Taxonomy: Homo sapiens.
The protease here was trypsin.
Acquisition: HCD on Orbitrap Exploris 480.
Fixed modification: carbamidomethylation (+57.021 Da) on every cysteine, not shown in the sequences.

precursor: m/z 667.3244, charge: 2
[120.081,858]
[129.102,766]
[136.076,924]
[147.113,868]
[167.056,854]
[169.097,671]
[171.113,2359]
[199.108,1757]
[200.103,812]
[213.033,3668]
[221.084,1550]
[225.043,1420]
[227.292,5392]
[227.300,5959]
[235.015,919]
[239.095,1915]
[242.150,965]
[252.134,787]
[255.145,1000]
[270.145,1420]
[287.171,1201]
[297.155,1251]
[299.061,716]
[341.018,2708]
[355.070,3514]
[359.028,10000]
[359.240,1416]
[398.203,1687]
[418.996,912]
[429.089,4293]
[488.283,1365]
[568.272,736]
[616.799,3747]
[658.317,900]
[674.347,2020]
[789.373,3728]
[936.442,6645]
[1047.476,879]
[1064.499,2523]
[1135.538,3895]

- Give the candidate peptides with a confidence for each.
  TPAQFDADELRA
Probability: 0.99
Competing matches: -

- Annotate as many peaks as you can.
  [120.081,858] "F immonium"
[129.102,766] "none"
[136.076,924] "none"
[147.113,868] "none"
[167.056,854] "none"
[169.097,671] "int PA"
[171.113,2359] "a2"
[199.108,1757] "b2"
[200.103,812] "int AQ"
[213.033,3668] "none"
[221.084,1550] "none"
[225.043,1420] "none"
[227.292,5392] "none"
[227.300,5959] "none"
[235.015,919] "none"
[239.095,1915] "none"
[242.150,965] "a3"
[252.134,787] "b3-18"
[255.145,1000] "none"
[270.145,1420] "b3"
[287.171,1201] "none"
[297.155,1251] "int PAQ"
[299.061,716] "none"
[341.018,2708] "none"
[355.070,3514] "none"
[359.028,10000] "none"
[359.240,1416] "y3"
[398.203,1687] "b4"
[418.996,912] "none"
[429.089,4293] "none"
[488.283,1365] "y4"
[568.272,736] "y10^2"
[616.799,3747] "y11^2"
[658.317,900] "parent-18^2"
[674.347,2020] "y6"
[789.373,3728] "y7"
[936.442,6645] "y8"
[1047.476,879] "y9-17"
[1064.499,2523] "y9"
[1135.538,3895] "y10"

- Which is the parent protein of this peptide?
  Annexin A1 (ANXA1, P04083), residues 114 to 125.

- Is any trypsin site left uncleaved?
  The number of missed sites is 1: after R11.

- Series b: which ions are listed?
  b2, b3 and b4.

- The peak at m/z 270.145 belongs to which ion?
  At m/z 270.145 the ion is b3, which denotes the first 3 residues (TPA), charge 1+.